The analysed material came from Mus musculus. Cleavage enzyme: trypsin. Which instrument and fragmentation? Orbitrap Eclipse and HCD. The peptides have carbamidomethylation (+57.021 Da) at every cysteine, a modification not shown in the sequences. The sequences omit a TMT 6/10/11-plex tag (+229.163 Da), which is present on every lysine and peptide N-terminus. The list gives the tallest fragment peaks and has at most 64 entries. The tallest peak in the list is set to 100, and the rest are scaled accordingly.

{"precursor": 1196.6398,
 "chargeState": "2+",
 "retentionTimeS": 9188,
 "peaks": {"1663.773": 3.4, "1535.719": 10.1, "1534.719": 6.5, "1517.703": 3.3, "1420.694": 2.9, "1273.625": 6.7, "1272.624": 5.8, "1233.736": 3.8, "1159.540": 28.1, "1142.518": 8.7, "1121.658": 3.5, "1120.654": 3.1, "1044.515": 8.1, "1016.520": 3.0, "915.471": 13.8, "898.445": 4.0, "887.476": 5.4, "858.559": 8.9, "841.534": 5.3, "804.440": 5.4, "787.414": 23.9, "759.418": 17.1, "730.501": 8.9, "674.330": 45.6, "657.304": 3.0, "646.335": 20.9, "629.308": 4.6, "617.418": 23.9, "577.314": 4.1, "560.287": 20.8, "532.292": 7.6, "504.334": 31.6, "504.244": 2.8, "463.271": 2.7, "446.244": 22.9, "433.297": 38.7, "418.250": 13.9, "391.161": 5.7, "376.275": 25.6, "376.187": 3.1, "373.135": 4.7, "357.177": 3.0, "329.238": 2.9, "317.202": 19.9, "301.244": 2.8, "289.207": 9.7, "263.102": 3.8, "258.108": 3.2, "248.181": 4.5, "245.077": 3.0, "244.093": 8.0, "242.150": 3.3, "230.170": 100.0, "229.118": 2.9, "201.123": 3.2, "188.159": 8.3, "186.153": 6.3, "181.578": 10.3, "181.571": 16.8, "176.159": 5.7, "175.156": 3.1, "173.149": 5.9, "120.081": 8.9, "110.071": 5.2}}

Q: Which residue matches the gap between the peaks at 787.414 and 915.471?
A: It works out to 128.057, which fits glutamine (Q) (residue mass 128.059).

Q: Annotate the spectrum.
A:
y1 +K	376.275
y2 +G	433.297
y3 +A	504.334
y4 +L	617.418
y5 +I	730.501
y6 +Q	858.559
y8 +FD	1120.654
y9 +L	1233.736
b1 +S	317.202
b2 +E	446.244
b3 +N	560.287
b4 +N	674.330
b5 +L	787.414
b6 +Q	915.471
b7 +E	1044.515
b8 +D	1159.540
b9 +L	1272.624
b11 +FD	1534.719
y6-NH3	841.534
b4-NH3	657.304
b6-NH3	898.445
b8-NH3	1142.518
b11-NH3	1517.703
a1	289.207
a2	418.250
a3	532.292
a4	646.335
a5	759.418
a6	887.476
a7	1016.520
internal DL-CO	201.123
internal DL	229.118
internal LQ	242.150
internal EN	244.093
internal ED	245.077
internal QE	258.108
internal FD	263.102
internal DQI	357.177
internal QED	373.135
internal DLF	376.187
internal FDQ	391.161
internal LFDQ	504.244
imm F	120.081
whole tag	230.170
y8 13C	1121.658
b9 13C	1273.625
b11 13C	1535.719

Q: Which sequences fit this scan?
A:
  SENNLQEDLFDQILAGK - 99%

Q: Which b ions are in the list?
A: b1, b2, b3, b4, b5, b6, b7, b8, b9 and b11.